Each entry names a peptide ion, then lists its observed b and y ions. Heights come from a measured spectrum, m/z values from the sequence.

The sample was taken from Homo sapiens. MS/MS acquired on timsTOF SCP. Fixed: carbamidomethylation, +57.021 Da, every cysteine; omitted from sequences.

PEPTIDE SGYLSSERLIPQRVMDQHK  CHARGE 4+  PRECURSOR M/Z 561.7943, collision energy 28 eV
1041.526	2421 <y8>
913.467	8408 <y7>
912.481	5479 <y15(2+)>
880.416	2993 <b8>
825.449	5986 <y13(2+)>
757.366	4014 <y6>
682.877	10000 <y11(2+)>
569.793	7832 <y9(2+)>
527.257	4395 <y4>
521.267	8472 <y8(2+)>
440.712	8662 <b8(2+)>
421.208	7578 <b4>
412.230	3503 <y3>
308.124	5986 <b3>
284.172	4268 <y2>

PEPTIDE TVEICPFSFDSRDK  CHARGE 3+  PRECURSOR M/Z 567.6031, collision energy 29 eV
1258.552	3096 <y10>
1098.521	10000 <y9>
854.400	6011 <y7>
800.377	6963 <y13(2+)>
767.368	5415 <y6>
750.843	5298 <y12(2+)>
700.333	2620 <b6>
686.322	5059 <y11(2+)>
629.780	6250 <y10(2+)>
620.300	5356 <y5>
603.281	5537 <b5>
549.764	7319 <y9(2+)>
505.273	3809 <y4>
443.250	3630 <b4>
427.704	6729 <y7(2+)>
418.241	6431 <y3>
330.166	3809 <b3>

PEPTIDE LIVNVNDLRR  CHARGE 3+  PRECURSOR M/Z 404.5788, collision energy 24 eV
673.374	7144 <y5>
559.331	3635 <y4>
549.823	6235 <y9(2+)>
493.281	10000 <y8(2+)>
443.746	5649 <y7(2+)>
337.191	7466 <y5(2+)>
222.656	5586 <y3(2+)>

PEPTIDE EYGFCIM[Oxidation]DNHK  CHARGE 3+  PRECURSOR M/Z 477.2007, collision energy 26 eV
933.392	4585 <y7>
773.361	8013 <y6>
660.277	5415 <y5>
642.245	4641 <b10(2+)>
569.244	8730 <y9(2+)>
540.734	10000 <y8(2+)>
513.242	3923 <y4>
497.203	5913 <b4>
467.199	6738 <y7(2+)>
398.215	4475 <y3>
284.172	4033 <y2>

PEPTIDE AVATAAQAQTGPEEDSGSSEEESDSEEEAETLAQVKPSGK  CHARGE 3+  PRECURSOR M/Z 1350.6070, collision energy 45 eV
1028.610	6060 <y10>
970.495	5151 <b11>
913.474	5454 <b10>
812.426	1742 <b9>
684.367	6895 <b8>
615.382	7651 <y6>
613.330	6211 <b7>
579.330	8032 <y11(2+)>
516.314	10000 <y5>
343.198	7729 <b4>

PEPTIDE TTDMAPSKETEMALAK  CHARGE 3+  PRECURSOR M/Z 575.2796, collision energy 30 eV
1204.624	3613 <y11>
1062.477	1355 <b10>
892.444	5615 <y8>
832.387	6128 <b8>
811.892	5161 <y15(2+)>
763.402	1420 <y7>
761.368	5547 <y14(2+)>
753.844	4451 <b14(2+)>
703.855	7227 <y13(2+)>
662.354	3225 <y6>
638.334	7998 <y12(2+)>
602.816	10000 <y11(2+)>
533.312	5225 <y5>
520.207	7163 <b5>
481.218	1677 <b9(2+)>
382.205	6772 <y7(2+)>
318.130	5615 <b3>
203.103	6128 <b2>